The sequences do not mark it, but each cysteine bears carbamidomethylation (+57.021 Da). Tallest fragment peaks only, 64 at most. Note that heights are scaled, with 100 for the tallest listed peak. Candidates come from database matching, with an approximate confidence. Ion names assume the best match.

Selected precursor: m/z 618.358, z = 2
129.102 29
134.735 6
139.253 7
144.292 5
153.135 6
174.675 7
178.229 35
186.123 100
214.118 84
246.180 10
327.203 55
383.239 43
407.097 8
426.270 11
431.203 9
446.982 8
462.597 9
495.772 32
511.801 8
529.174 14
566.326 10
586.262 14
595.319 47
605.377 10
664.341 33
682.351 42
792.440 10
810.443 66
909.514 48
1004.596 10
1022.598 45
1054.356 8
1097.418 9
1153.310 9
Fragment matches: [(246.180, "y2+ +VK"), (383.239, "y3+ +H"), (595.319, "y5+ +PN[+0.9840]"), (682.351, "y6+ +S"), (810.443, "y7+ +K"), (909.514, "y8+ +V"), (1022.598, "y9+ +L"), (511.801, "y9++"), (214.118, "b2+ +NV"), (327.203, "b3+ +L"), (426.270, "b4+ +V"), (495.772, "b9++"), (129.102, "y1-H2O+"), (664.341, "y6-H2O+"), (792.440, "y7-H2O+"), (1004.596, "y9-H2O+"), (186.123, "a2+")]
Candidate: NVLVKSPN[+0.9840]HVK, almost certain, 98%
Elemental formula: C55H94N16O16
Intensity explained: 80%
Order taken from the database: N1-V2, P7-N8, V10-K11

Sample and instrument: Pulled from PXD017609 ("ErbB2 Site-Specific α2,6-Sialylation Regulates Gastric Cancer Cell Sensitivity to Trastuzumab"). Species of origin: Homo sapiens. The sample: material: ErbB2 immunoprecipitate, gel band. Digestion: trypsin. The instrument in this experiment was Orbitrap Fusion; ions were fragmented by HCD.